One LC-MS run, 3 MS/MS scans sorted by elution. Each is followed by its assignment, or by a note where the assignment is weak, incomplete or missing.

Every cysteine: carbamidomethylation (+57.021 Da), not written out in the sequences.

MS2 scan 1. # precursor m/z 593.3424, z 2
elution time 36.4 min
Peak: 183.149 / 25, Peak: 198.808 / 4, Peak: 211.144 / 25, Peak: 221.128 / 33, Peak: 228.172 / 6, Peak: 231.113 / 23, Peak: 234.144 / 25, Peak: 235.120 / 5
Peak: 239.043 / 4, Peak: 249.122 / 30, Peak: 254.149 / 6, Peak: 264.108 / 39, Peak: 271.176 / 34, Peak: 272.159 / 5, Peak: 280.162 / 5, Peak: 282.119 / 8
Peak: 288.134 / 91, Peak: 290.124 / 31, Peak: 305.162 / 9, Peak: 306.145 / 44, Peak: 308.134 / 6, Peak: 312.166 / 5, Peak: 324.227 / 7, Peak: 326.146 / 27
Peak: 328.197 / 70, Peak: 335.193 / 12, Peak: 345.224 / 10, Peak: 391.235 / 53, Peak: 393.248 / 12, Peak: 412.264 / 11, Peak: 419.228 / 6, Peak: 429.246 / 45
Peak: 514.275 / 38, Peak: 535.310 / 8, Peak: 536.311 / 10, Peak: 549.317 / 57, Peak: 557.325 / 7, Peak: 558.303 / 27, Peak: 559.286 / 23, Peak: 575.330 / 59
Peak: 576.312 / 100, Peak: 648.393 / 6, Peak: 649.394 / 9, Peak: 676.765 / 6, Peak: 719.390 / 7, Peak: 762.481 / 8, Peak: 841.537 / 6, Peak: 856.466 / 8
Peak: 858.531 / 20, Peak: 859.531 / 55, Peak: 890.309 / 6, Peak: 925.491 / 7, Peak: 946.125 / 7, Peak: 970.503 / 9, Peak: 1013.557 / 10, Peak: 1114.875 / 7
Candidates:
1) STHPLLSLTSK as its M+2 isotope (75%)
Annotated peaks:
Peak: 183.149 / 25 <n/a>, Peak: 198.808 / 4 <n/a>, Peak: 211.144 / 25 <n/a>, Peak: 221.128 / 33 <n/a>, Peak: 228.172 / 6 <n/a>, Peak: 231.113 / 23 <n/a>, Peak: 234.144 / 25 <y2>, Peak: 235.120 / 5 <n/a>
Peak: 239.043 / 4 <n/a>, Peak: 249.122 / 30 <n/a>, Peak: 254.149 / 6 <n/a>, Peak: 264.108 / 39 <n/a>, Peak: 271.176 / 34 <n/a>, Peak: 272.159 / 5 <n/a>, Peak: 280.162 / 5 <n/a>, Peak: 282.119 / 8 <n/a>
Peak: 288.134 / 91 <n/a>, Peak: 290.124 / 31 <n/a>, Peak: 305.162 / 9 <n/a>, Peak: 306.145 / 44 <n/a>, Peak: 308.134 / 6 <b3-H2O>, Peak: 312.166 / 5 <n/a>, Peak: 324.227 / 7 <n/a>, Peak: 326.146 / 27 <b3>
Peak: 328.197 / 70 <n/a>, Peak: 335.193 / 12 <y3>, Peak: 345.224 / 10 <n/a>, Peak: 391.235 / 53 <n/a>, Peak: 393.248 / 12 <n/a>, Peak: 412.264 / 11 <n/a>, Peak: 419.228 / 6 <n/a>, Peak: 429.246 / 45 <n/a>
Peak: 514.275 / 38 <n/a>, Peak: 535.310 / 8 <y5>, Peak: 536.311 / 10 <y5 13C>, Peak: 549.317 / 57 <n/a>, Peak: 557.325 / 7 <n/a>, Peak: 558.303 / 27 <n/a>, Peak: 559.286 / 23 <n/a>, Peak: 575.330 / 59 <n/a>
Peak: 576.312 / 100 <n/a>, Peak: 648.393 / 6 <y6>, Peak: 649.394 / 9 <y6 13C>, Peak: 676.765 / 6 <n/a>, Peak: 719.390 / 7 <n/a>, Peak: 762.481 / 8 <n/a>, Peak: 841.537 / 6 <n/a>, Peak: 856.466 / 8 <n/a>
Peak: 858.531 / 20 <y8>, Peak: 859.531 / 55 <y8 13C>, Peak: 890.309 / 6 <n/a>, Peak: 925.491 / 7 <n/a>, Peak: 946.125 / 7 <n/a>, Peak: 970.503 / 9 <n/a>, Peak: 1013.557 / 10 <n/a>, Peak: 1114.875 / 7 <n/a>

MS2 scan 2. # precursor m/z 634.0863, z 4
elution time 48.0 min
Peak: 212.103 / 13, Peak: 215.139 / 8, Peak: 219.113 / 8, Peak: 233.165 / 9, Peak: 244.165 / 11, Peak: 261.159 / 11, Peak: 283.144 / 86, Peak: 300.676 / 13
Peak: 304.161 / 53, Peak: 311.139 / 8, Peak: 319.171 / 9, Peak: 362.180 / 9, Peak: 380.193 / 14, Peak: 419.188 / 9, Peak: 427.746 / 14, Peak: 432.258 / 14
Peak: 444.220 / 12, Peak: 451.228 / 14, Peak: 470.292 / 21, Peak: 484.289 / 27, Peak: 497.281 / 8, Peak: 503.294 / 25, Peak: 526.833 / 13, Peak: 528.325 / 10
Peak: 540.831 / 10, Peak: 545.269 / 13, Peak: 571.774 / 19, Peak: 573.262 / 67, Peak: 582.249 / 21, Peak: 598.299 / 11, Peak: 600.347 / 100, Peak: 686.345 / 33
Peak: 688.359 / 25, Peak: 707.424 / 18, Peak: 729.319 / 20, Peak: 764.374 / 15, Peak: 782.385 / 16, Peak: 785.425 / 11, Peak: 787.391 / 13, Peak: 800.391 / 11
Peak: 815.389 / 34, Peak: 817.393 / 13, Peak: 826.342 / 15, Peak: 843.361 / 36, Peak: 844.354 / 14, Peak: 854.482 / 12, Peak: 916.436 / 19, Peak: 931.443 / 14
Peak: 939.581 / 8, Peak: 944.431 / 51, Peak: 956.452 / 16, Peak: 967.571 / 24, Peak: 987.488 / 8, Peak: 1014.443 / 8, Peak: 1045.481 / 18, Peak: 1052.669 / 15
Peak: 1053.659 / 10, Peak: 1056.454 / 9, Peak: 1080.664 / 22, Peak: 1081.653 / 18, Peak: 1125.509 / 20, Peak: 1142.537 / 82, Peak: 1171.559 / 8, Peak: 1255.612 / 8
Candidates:
1) YFPDRKPLFLLPNNECQRPK as its M+1 isotope (90%)
Annotated peaks:
Peak: 212.103 / 13 <n/a>, Peak: 215.139 / 8 <n/a>, Peak: 219.113 / 8 <n/a>, Peak: 233.165 / 9 <n/a>, Peak: 244.165 / 11 <y2>, Peak: 261.159 / 11 <n/a>, Peak: 283.144 / 86 <a2>, Peak: 300.676 / 13 <n/a>
Peak: 304.161 / 53 <n/a>, Peak: 311.139 / 8 <b2>, Peak: 319.171 / 9 <n/a>, Peak: 362.180 / 9 <n/a>, Peak: 380.193 / 14 <a3>, Peak: 419.188 / 9 <n/a>, Peak: 427.746 / 14 <n/a>, Peak: 432.258 / 14 <n/a>
Peak: 444.220 / 12 <b7-NH3++>, Peak: 451.228 / 14 <n/a>, Peak: 470.292 / 21 <n/a>, Peak: 484.289 / 27 <n/a>, Peak: 497.281 / 8 <int PDRK>, Peak: 503.294 / 25 <n/a>, Peak: 526.833 / 13 <n/a>, Peak: 528.325 / 10 <y4>
Peak: 540.831 / 10 <n/a>, Peak: 545.269 / 13 <n/a>, Peak: 571.774 / 19 <y9++>, Peak: 573.262 / 67 <n/a>, Peak: 582.249 / 21 <n/a>, Peak: 598.299 / 11 <n/a>, Peak: 600.347 / 100 <n/a>, Peak: 686.345 / 33 <n/a>
Peak: 688.359 / 25 <y5>, Peak: 707.424 / 18 <int PDRKPL>, Peak: 729.319 / 20 <n/a>, Peak: 764.374 / 15 <n/a>, Peak: 782.385 / 16 <n/a>, Peak: 785.425 / 11 <n/a>, Peak: 787.391 / 13 <n/a>, Peak: 800.391 / 11 <n/a>
Peak: 815.389 / 34 <n/a>, Peak: 817.393 / 13 <y6>, Peak: 826.342 / 15 <n/a>, Peak: 843.361 / 36 <n/a>, Peak: 844.354 / 14 <n/a>, Peak: 854.482 / 12 <n/a>, Peak: 916.436 / 19 <n/a>, Peak: 931.443 / 14 <y7>
Peak: 939.581 / 8 <n/a>, Peak: 944.431 / 51 <n/a>, Peak: 956.452 / 16 <n/a>, Peak: 967.571 / 24 <n/a>, Peak: 987.488 / 8 <n/a>, Peak: 1014.443 / 8 <n/a>, Peak: 1045.481 / 18 <y8>, Peak: 1052.669 / 15 <n/a>
Peak: 1053.659 / 10 <n/a>, Peak: 1056.454 / 9 <n/a>, Peak: 1080.664 / 22 <n/a>, Peak: 1081.653 / 18 <n/a>, Peak: 1125.509 / 20 <y9-NH3>, Peak: 1142.537 / 82 <y9>, Peak: 1171.559 / 8 <n/a>, Peak: 1255.612 / 8 <y10>

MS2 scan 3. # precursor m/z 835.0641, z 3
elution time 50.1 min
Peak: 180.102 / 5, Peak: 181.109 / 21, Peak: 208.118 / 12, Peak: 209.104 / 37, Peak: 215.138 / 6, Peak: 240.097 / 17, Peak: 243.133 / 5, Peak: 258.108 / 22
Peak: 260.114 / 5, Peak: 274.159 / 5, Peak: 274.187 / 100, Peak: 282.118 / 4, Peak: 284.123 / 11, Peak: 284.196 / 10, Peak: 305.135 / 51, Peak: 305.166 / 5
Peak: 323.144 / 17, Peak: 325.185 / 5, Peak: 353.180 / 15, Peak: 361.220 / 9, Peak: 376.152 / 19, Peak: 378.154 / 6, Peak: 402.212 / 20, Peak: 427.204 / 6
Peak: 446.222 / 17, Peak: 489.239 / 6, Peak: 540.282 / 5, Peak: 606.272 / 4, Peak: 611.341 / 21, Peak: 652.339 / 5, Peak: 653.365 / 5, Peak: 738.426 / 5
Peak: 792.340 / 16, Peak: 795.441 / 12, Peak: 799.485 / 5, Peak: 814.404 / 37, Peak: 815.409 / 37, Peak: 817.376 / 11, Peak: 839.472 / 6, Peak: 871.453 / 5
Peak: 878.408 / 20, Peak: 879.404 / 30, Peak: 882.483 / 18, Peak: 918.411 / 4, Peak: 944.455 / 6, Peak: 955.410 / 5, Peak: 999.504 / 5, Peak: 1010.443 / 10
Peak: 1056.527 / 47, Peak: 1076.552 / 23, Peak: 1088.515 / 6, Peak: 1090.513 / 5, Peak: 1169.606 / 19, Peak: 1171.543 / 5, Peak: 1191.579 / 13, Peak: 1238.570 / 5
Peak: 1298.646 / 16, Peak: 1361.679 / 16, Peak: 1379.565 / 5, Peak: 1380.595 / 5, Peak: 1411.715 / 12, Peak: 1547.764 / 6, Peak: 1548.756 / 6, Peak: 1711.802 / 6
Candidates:
1) HANPEGWYWGIDGHSGHIVDVR as its M+1 isotope (99%)
Annotated peaks:
Peak: 180.102 / 5 <n/a>, Peak: 181.109 / 21 <a2>, Peak: 208.118 / 12 <n/a>, Peak: 209.104 / 37 <b2>, Peak: 215.138 / 6 <n/a>, Peak: 240.097 / 17 <n/a>, Peak: 243.133 / 5 <n/a>, Peak: 258.108 / 22 <n/a>
Peak: 260.114 / 5 <n/a>, Peak: 274.159 / 5 <n/a>, Peak: 274.187 / 100 <y2>, Peak: 282.118 / 4 <int GHS>, Peak: 284.123 / 11 <int PEG>, Peak: 284.196 / 10 <n/a>, Peak: 305.135 / 51 <b3-H2O>, Peak: 305.166 / 5 <n/a>
Peak: 323.144 / 17 <b3>, Peak: 325.185 / 5 <n/a>, Peak: 353.180 / 15 <n/a>, Peak: 361.220 / 9 <n/a>, Peak: 376.152 / 19 <n/a>, Peak: 378.154 / 6 <n/a>, Peak: 402.212 / 20 <n/a>, Peak: 427.204 / 6 <n/a>
Peak: 446.222 / 17 <n/a>, Peak: 489.239 / 6 <n/a>, Peak: 540.282 / 5 <n/a>, Peak: 606.272 / 4 <b6>, Peak: 611.341 / 21 <n/a>, Peak: 652.339 / 5 <n/a>, Peak: 653.365 / 5 <n/a>, Peak: 738.426 / 5 <y6>
Peak: 792.340 / 16 <b7>, Peak: 795.441 / 12 <y7>, Peak: 799.485 / 5 <n/a>, Peak: 814.404 / 37 <n/a>, Peak: 815.409 / 37 <n/a>, Peak: 817.376 / 11 <n/a>, Peak: 839.472 / 6 <n/a>, Peak: 871.453 / 5 <n/a>
Peak: 878.408 / 20 <n/a>, Peak: 879.404 / 30 <n/a>, Peak: 882.483 / 18 <y8>, Peak: 918.411 / 4 <n/a>, Peak: 944.455 / 6 <n/a>, Peak: 955.410 / 5 <b8>, Peak: 999.504 / 5 <n/a>, Peak: 1010.443 / 10 <n/a>
Peak: 1056.527 / 47 <n/a>, Peak: 1076.552 / 23 <y10>, Peak: 1088.515 / 6 <n/a>, Peak: 1090.513 / 5 <y19++>, Peak: 1169.606 / 19 <n/a>, Peak: 1171.543 / 5 <n/a>, Peak: 1191.579 / 13 <y11>, Peak: 1238.570 / 5 <n/a>
Peak: 1298.646 / 16 <n/a>, Peak: 1361.679 / 16 <y13>, Peak: 1379.565 / 5 <n/a>, Peak: 1380.595 / 5 <n/a>, Peak: 1411.715 / 12 <n/a>, Peak: 1547.764 / 6 <y14>, Peak: 1548.756 / 6 <y14 13C>, Peak: 1711.802 / 6 <n/a>

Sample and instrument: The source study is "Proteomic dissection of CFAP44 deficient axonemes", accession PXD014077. Taxonomy: Leishmania mexicana MHOM/GT/2001/U1103. The study asks how loss of the axonemal protein CFAP44 changes the protein composition of the Leishmania mexicana flagellar axoneme. Flagellar skeletons were purified from CFAP44 knockout promastigotes and the parental Cas9 T7 line and compared by label-free quantitative proteomics. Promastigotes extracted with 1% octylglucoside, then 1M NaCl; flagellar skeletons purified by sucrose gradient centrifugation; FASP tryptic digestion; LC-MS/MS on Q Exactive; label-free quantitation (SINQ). Sample details: strain: MHOM/GT/2001/U1103 Cas9 T7; material: flagellar skeletons (axonemes) of promastigotes; genotype: parental (Cas9 T7); extract: detergent- and salt-insoluble flagellar skeleton fraction. Proteins were cut into peptides with trypsin. MS instrument: Q Exactive | fragmentation: HCD.